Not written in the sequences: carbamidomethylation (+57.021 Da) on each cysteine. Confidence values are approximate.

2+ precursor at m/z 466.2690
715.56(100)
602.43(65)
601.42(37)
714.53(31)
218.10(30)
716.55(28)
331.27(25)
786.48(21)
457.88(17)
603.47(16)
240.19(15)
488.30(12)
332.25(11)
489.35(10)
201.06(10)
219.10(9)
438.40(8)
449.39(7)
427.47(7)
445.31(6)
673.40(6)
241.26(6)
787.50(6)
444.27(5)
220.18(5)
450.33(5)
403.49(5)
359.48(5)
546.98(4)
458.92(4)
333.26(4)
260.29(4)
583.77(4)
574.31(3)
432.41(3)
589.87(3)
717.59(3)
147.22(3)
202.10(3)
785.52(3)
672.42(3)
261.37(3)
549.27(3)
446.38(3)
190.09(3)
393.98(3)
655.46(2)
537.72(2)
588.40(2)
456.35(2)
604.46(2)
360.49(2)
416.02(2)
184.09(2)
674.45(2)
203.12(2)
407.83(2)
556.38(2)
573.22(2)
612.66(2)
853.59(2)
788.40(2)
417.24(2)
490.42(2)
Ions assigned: y1 +K at 147.22 | y2 +L at 260.29 | y4 +EV at 488.30 | y5 +L at 601.42 | y6 +L at 714.53 | b2 +GC at 218.10 | b3 +L at 331.27 | b4 +L at 444.27 | b5 +E at 573.22 | b6 +V at 672.42 | b7 +L at 785.52 | b2-17 at 201.06 | a2 at 190.09
Putative peptide: GCLLEVLK
Conf.: 99%
Modified residues: only the fixed ones
Formula: C41H74N10O12S
Intensity explained: 28%
Organism: Leishmania infantum
Precursor neutral mass: 930.523 Da
Order not fixed by the main ion series: G1-C2

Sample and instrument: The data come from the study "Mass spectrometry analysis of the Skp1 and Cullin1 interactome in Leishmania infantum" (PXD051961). Source organism: Leishmania infantum. Sample details: material: promastigote cells; genotype: 3xmyc-mCherry::CUL1 tagged; treatment: anti-myc pull-down, bait CUL1; extract: anti-myc immunoprecipitate, on-bead tryptic digest. Digest: trypsin. Instrument and fragmentation method: LTQ Orbitrap Velos, CID. Fragments were measured at unit resolution, so match them within 0.5 m/z.